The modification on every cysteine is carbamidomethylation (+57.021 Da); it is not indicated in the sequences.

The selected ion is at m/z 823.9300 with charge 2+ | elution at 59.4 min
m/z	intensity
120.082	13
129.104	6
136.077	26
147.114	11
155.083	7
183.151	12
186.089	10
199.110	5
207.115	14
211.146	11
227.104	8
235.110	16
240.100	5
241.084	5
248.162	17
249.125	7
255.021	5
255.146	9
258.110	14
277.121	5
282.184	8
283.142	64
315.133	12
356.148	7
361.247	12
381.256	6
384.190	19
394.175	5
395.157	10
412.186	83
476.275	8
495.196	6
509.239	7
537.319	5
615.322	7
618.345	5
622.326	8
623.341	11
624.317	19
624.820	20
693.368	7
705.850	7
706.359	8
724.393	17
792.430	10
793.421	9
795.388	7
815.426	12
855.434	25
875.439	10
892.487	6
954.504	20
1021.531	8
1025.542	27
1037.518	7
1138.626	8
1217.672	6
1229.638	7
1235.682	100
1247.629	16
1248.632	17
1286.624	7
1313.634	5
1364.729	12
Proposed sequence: PGQEPIAVMTFDLTK 99%
Modified residues: none | Calculated monoisotopic mass: 1645.8385 Da | Share of listed intensity explained: 73% | Cleavages seen: 13 of 14 | Protein match: Sex hormone-binding globulin (SHBG, P04278) | Residues: 51-65 | Protein's organism: Homo sapiens | Neutral mass: 1645.845 Da
Peaks accounted for: {"147.114": "y1+ +K", "248.162": "y2+ +T", "361.247": "y3+ +L", "476.275": "y4+ +D", "623.341": "y5+ +F", "724.393": "y6+ +T", "855.434": "y7+ +M", "954.504": "y8+ +V", "1025.542": "y9+ +A", "1138.626": "y10+ +I", "1235.682": "y11+ +P", "618.345": "y11++", "1364.729": "y12+ +E", "155.083": "b2+ +PG", "283.142": "b3+ +Q", "412.186": "b4+ +E", "509.239": "b5+ +P", "622.326": "b6+ +I", "693.368": "b7+ +A", "792.430": "b8+ +V", "1286.624": "b12+", "129.104": "y1-H2O+", "1217.672": "y11-H2O+", "394.175": "b4-H2O+", "395.157": "b4-NH3+", "255.146": "a3+", "384.190": "a4+", "815.426": "precursor-NH3++", "183.151": "int PI-CO", "186.089": "int GQ", "199.110": "int EP-CO", "211.146": "int PI", "227.104": "int EP", "240.100": "int QE-H2O", "249.125": "int TF", "258.110": "int QE", "282.184": "int PIA", "315.133": "int GQE", "381.256": "int PIAV", "495.196": "int MTFD", "120.082": "immonium F"}

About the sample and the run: Organism of origin: Homo sapiens. Fragmentation method: HCD.